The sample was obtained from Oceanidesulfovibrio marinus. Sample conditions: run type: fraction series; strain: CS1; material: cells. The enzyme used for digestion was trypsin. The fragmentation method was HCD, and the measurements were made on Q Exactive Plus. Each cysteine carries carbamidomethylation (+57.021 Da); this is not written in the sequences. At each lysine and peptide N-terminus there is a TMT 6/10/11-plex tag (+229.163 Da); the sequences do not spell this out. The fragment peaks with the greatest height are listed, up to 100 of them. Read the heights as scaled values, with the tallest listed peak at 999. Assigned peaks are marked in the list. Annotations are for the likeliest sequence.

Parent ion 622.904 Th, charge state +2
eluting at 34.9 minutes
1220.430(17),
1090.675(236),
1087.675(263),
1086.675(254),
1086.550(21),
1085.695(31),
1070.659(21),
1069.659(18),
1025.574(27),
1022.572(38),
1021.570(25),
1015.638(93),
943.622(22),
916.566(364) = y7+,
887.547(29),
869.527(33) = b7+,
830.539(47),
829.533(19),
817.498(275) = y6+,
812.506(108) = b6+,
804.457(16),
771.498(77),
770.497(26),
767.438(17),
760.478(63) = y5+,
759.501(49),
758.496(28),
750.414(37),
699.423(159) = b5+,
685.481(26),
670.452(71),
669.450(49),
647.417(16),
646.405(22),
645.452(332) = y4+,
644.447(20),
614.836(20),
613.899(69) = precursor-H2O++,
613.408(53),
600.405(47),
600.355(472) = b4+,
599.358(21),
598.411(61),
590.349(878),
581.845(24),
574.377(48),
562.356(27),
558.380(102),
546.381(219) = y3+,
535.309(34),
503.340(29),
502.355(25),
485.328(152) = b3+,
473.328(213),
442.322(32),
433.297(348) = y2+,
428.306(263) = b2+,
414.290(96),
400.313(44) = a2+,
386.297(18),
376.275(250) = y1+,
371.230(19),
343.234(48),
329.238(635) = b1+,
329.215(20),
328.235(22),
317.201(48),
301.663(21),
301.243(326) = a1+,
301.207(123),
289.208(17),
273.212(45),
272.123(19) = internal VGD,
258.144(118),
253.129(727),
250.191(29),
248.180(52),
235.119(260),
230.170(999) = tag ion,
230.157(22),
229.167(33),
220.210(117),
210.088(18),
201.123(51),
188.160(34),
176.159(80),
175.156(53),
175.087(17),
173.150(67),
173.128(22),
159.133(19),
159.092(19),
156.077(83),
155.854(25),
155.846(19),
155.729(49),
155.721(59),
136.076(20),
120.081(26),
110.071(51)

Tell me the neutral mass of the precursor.
Result 1243.793 Da; calc: (m/z − 1.00728) × 2.

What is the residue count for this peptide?
Its length is 8 residues.

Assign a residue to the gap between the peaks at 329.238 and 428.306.
Measured gap 99.068 versus residue mass 99.068: a match to valine (V).

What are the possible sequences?
VVGDVIGK
ID confidence: very strong
Further peaks fit a co-eluting peptide: ALALATPK, charge 2, m/z 621.91; its peaks: b2+ (414.290), y2+ (473.328), y3+ (574.377), b4+ (598.411), b5+ (669.450), y5+ (758.496), b6+ (770.497), y6+ (829.533)